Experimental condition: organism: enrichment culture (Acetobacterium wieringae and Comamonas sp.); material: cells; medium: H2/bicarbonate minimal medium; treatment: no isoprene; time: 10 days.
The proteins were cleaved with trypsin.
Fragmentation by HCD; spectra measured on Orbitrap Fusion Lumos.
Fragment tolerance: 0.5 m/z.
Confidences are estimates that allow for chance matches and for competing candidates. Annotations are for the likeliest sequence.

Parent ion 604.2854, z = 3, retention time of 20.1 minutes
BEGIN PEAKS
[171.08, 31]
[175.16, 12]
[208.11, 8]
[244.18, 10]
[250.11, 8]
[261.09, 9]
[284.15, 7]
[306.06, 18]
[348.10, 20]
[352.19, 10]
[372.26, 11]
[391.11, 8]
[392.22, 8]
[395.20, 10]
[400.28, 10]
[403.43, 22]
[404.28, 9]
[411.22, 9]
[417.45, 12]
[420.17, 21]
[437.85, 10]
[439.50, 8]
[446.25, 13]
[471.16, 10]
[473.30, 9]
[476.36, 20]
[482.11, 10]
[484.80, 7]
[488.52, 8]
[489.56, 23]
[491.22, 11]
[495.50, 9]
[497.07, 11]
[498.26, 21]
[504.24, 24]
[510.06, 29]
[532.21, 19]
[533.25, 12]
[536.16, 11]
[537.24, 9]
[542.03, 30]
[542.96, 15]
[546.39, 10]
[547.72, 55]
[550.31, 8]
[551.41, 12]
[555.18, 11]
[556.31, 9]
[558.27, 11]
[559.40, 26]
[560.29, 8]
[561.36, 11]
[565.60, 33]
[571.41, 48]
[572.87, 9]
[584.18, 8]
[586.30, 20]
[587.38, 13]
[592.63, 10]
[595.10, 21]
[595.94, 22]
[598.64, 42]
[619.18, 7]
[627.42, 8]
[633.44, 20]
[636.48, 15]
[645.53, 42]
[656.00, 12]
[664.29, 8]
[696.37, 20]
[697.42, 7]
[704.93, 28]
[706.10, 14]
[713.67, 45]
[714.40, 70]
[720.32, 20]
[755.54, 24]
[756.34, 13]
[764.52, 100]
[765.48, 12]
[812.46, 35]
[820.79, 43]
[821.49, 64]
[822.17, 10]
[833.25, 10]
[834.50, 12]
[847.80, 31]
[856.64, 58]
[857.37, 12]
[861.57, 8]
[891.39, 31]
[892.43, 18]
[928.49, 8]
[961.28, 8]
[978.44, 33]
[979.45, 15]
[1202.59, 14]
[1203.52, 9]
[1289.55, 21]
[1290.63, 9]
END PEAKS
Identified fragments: 171.08 (b2), 175.16 (y1), 284.15 (b3), 417.45 (b8++), 446.25 (y8++), 489.56 (b10++ or y9++), 532.21 (y4), 546.39 (b11++ or b16+++), 547.72 (y15+++), 558.27 (y10++), 571.41 (y16+++), 598.64 (precursor-H2O+++), 633.44 (y5), 645.53 (y12++), 696.37 (b7), 713.67 (y13++), 720.32 (y6), 764.52 (y14++), 820.79 (y15++), 834.50 (y7), 856.64 (y16++), 891.39 (y8), 892.43 (y8 iso1), 978.44 (y9), 979.45 (y9 iso1), 1202.59 (y11), 1203.52 (y11 iso1), 1289.55 (y12), 1290.63 (y12 iso1)
Peptide call: VALTHSSHSGNSTNNER, probability 99%
Modified residues: none; Theoretical neutral mass: 1809.8354 Da; Bonds covered: 14 of 16